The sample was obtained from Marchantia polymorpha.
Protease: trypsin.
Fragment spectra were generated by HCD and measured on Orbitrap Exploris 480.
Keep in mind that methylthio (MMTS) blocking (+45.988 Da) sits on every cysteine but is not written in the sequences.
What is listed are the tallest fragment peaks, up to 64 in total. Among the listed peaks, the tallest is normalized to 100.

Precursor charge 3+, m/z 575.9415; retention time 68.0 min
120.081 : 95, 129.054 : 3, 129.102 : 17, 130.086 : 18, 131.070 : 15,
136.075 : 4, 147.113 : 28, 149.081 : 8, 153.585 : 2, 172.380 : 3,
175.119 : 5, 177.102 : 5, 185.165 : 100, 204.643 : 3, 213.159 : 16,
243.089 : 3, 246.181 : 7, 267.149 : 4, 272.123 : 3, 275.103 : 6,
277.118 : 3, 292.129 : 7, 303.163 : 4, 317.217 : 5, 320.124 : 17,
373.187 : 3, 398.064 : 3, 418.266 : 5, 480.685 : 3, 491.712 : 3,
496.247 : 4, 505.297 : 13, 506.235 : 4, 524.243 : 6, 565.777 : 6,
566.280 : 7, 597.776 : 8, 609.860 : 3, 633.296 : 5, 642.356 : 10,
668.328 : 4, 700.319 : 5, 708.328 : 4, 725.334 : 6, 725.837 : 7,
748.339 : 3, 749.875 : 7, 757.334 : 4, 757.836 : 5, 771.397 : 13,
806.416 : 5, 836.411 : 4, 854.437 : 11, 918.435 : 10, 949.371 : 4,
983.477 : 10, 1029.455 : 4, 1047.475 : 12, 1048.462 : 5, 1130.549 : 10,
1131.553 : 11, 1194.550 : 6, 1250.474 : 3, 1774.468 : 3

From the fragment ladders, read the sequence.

The uncharged mass of the precursor at m/z 575.9415 (3+) is 1724.803 Da.

Take water plus a proton (19.018) as the start and read the y series from the C-terminus:
y1 147.113: +128.095 = K
y2 246.181: +99.068 = V
y3 317.217: +71.036 = A
y4 418.266: +101.049 = T
y5 505.297: +87.031 = S
y6 642.356: +137.059 = H
y7 771.397: +129.041 = E
y8 918.435: +147.038 = M(+15.99)
y9 1047.475: +129.040 = E
y10 1194.550: +147.075 = F
The whole peptide (MH+) lies 531.26 above the last y ion, matching an unresolved gap

What the steps support is [gap 531.26]FEM[Oxidation]EHSTAVK; they leave the rest open.

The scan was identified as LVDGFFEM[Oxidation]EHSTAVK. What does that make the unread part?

LVDGF accounts for the 531.26 gap (calc. 531.269).
Calculated mass 1724.808 Da; observed 1724.803 Da.

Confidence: 0.99
Labelled peaks:
185.165 → a2
120.081 → imm(F)
147.113 → y1
130.086 → y1-NH3
129.102 → y1-H2O
320.124 → int. DGF
213.159 → b2
771.397 → y7
505.297 → y5
1047.475 → y9
1131.553 → y10-CH4SO isotope
854.437 → y8-CH4SO
918.435 → y8
642.356 → y6
983.477 → y9-CH4SO
1130.549 → y10-CH4SO
597.776 → y10^2
725.837 → y13-CH4SO^2 isotope
246.181 → y2
566.280 → y10-CH4SO^2 isotope
725.334 → y13-CH4SO^2
1194.550 → y10
565.777 → y10-CH4SO^2
524.243 → y9^2
317.217 → y3
418.266 → y4
757.836 → y13^2 isotope
757.334 → y13^2
277.118 → int. FE
272.123 → int. VDG